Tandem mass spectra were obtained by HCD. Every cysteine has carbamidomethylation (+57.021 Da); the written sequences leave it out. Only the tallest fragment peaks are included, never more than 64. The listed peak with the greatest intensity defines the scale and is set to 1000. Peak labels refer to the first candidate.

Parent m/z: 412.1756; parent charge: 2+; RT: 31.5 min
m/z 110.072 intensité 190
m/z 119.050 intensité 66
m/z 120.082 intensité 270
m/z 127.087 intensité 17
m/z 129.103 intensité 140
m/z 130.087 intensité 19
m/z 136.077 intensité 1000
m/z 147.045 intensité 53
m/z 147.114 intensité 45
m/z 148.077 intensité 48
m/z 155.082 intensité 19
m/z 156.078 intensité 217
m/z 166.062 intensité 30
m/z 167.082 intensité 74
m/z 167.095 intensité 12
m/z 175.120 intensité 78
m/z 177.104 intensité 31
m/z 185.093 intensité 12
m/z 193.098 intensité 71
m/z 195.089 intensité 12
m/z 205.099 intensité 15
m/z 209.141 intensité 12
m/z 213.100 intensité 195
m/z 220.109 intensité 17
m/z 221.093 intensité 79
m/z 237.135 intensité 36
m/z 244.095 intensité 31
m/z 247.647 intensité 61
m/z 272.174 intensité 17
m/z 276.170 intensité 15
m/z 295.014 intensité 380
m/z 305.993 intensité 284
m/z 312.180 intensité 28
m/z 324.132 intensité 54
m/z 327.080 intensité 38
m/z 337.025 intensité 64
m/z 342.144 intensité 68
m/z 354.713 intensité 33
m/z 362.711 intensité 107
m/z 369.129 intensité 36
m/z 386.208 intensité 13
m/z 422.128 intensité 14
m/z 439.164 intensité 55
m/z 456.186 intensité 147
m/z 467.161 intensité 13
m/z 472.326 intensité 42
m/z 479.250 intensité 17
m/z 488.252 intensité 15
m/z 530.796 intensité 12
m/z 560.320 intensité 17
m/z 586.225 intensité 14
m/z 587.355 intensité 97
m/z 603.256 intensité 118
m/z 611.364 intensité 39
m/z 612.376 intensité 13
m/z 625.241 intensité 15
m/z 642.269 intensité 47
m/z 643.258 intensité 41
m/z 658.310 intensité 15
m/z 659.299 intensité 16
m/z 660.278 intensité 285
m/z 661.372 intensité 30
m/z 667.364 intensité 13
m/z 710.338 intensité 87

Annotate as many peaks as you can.
m/z 110.072: Imm-H
m/z 120.082: Imm-F
m/z 136.077: Imm-Y
m/z 156.078: y1
m/z 177.104: internal GF-CO
m/z 193.098: a2
m/z 195.089: y2-H2O
m/z 205.099: internal GF
m/z 213.100: y2
m/z 221.093: b2
m/z 244.095: internal NE
m/z 324.132: y3-H2O
m/z 342.144: y3
m/z 439.164: y4-NH3
m/z 456.186: y4
m/z 586.225: y5-NH3
m/z 603.256: y5
m/z 642.269: y6-H2O
m/z 660.278: y6

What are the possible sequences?
YGFNEGH (99%)

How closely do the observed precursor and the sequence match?
theoretical_mz=412.1721; error=+8.5 ppm.

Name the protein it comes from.
Large ribosomal subunit protein uL15m (MRPL15, Q9P015), residues 81 to 87.

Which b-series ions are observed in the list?
b2.